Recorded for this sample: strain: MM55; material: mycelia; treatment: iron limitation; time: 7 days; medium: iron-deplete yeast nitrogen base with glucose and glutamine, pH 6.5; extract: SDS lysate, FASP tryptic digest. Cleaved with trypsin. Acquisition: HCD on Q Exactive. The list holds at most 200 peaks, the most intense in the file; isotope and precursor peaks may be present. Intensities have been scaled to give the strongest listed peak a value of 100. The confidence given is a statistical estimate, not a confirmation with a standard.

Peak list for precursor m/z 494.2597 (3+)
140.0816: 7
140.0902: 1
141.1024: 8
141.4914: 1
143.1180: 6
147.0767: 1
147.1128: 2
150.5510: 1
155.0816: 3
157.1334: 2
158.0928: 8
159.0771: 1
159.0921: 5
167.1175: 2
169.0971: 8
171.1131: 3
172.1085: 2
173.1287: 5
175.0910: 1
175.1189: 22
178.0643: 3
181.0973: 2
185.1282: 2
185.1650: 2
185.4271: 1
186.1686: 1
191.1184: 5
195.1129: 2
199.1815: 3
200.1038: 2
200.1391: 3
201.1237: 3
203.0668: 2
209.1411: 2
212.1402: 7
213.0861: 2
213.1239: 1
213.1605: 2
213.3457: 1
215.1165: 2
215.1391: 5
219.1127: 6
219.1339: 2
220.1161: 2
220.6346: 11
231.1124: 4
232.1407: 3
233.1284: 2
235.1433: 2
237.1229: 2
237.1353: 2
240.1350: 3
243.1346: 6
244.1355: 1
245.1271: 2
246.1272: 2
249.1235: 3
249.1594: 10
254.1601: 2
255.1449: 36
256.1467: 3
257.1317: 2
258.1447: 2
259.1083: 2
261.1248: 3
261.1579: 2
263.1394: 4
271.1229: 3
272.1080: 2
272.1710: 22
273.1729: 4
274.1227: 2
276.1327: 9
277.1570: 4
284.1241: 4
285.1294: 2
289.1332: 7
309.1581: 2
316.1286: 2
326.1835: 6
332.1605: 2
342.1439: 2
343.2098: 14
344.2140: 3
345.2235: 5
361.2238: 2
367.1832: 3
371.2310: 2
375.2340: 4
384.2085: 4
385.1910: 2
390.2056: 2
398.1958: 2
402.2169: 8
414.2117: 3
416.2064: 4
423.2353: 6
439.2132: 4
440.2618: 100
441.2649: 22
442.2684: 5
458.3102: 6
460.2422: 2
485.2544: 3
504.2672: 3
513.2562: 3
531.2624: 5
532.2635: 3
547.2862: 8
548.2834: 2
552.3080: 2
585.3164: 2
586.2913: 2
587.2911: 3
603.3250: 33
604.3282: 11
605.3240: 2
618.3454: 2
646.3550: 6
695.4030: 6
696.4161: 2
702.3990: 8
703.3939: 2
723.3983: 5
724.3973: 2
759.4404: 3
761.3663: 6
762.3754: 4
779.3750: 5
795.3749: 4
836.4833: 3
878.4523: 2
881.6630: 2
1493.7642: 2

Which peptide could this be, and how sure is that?
C[Carbamidomethyl]KLEFTVYPAPR (very strong, 99%)

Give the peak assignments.
- 175.1189: y1
- 272.1710: y2
- 343.2098: y3
- 172.1085: y3 2+
- 440.2618: y4
- 220.6346: y4 2+
- 603.3250: y5
- 702.3990: y6
- 289.1332: b2
- 402.2169: b3
- 531.2624: b4
- 779.3750: b6
- 878.4523: b7
- 158.0928: y1-NH3
- 254.1601: y2-H2O
- 255.1449: y2-NH3
- 326.1835: y3-NH3
- 423.2353: y4-NH3
- 271.1229: b2-H2O
- 272.1080: b2-NH3
- 384.2085: b3-H2O
- 385.1910: b3-NH3
- 257.1317: b4-H2O 2+
- 761.3663: b6-H2O
- 141.1024: int. PA-CO
- 169.0971: int. PA
- 173.1287: int. TV-CO
- 201.1237: int. TV
- 215.1391: int. LE-CO
- 231.1124: int. FT-H2O
- 233.1284: int. YP-CO
- 235.1433: int. VY-CO
- 243.1346: int. LE
- 249.1235: int. FT
- 261.1248: int. YP
- 263.1394: int. VY
- 332.1605: int. YPA
- 371.2310: int. KLE
- 390.2056: int. LEF
- 244.1355: int. LE 13C
- 256.1467: y2-NH3 13C
- 273.1729: y2 13C
- 344.2140: y3 13C
- 441.2649: y4 13C
- 442.2684: y4 13C2
- 532.2635: b4 13C
- 604.3282: y5 13C
- 762.3754: b6-H2O 13C